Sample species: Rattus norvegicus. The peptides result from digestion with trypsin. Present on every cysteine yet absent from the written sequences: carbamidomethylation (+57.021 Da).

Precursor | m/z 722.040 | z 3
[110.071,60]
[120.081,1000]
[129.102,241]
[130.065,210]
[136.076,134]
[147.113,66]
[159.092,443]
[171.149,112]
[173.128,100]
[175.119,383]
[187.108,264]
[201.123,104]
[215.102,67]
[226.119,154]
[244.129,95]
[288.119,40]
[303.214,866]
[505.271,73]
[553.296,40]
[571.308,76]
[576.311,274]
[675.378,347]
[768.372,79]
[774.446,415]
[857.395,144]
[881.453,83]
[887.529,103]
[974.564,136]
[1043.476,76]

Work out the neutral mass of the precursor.
Using (m/z − 1.00728) × 3, the mass is 2163.098 Da.

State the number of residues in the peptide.
19 residues in total.

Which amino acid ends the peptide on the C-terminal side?
R (arginine).

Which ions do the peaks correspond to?
175.119 -> y1, 303.214 -> y2, 505.271 -> y4, 576.311 -> y5, 675.378 -> y6, 774.446 -> y7, 887.529 -> y8, 974.564 -> y9, 215.102 -> b2, 571.308 -> b5, 857.395 -> b8, 1043.476 -> b9, 553.296 -> b5-18, 187.108 -> a2, 173.128 -> int(SI-28), 201.123 -> int(SI), 244.129 -> int(DK), 120.081 -> imm F, 159.092 -> imm W

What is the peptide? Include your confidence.
DVDKLNGDWFSIVVASDKR
How sure: 99%

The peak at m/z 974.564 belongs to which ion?
The signal at m/z 974.564 corresponds to y9, namely the last 9 residues (SIVVASDKR), charge 1+.